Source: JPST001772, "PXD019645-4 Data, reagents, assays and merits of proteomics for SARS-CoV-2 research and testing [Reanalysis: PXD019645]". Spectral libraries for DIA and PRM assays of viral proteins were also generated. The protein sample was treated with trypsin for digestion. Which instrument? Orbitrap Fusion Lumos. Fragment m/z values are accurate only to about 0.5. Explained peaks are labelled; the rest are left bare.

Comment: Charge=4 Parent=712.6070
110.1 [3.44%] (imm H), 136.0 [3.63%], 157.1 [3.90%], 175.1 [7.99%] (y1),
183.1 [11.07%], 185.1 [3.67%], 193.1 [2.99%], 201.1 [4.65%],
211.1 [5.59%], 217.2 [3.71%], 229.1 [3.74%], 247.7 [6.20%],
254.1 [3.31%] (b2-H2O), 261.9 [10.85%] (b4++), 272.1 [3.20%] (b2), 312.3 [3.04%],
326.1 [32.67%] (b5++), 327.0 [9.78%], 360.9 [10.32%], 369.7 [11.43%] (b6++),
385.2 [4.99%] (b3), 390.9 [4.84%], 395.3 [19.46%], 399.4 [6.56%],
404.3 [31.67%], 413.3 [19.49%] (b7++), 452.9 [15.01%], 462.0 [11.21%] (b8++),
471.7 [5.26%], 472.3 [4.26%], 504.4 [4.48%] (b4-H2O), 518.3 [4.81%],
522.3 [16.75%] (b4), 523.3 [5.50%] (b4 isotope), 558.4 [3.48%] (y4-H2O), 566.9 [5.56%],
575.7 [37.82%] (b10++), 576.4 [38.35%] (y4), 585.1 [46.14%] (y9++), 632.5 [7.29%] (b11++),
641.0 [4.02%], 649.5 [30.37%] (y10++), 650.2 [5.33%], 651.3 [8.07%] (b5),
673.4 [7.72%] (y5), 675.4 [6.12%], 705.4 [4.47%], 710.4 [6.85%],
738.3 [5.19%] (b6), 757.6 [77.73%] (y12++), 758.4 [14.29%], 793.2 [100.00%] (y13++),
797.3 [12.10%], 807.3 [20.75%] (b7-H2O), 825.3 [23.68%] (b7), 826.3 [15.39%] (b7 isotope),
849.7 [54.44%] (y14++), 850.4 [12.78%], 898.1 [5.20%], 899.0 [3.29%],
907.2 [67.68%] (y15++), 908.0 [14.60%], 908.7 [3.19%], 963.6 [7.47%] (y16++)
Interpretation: DRIHESSPLDLASEEPERLPC[Carbamidomethyl]LQR
P(correct): 0.99
Elemental formula: C119H195N37O42S; Theoretical neutral mass: 2846.3981 Da; Precursor mass error: +0.3 ppm; Stretches of unproven order: D1-R2, S13-E14, P16-L19, C21-Q23